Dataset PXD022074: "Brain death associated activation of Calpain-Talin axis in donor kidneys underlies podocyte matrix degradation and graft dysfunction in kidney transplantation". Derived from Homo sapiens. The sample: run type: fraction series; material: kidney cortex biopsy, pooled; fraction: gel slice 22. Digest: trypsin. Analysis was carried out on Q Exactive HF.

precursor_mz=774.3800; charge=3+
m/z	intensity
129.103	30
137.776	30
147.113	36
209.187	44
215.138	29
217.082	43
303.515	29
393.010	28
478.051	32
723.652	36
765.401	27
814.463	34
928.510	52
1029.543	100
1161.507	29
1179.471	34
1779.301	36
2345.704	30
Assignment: TDSEC(+57.02)KEISEITGGPINETLK
Certainty: 90%
Next best: none
Calculated mass: 2320.1104 Da
Observed mass: 2320.118 Da
Assignments:
- 1029.543: y10
- 928.510: y9
- 217.082: b2
- 147.113: y1
- 814.463: y7
- 1179.471: b10
- 129.103: y1-H2O
- 215.138: internal-IT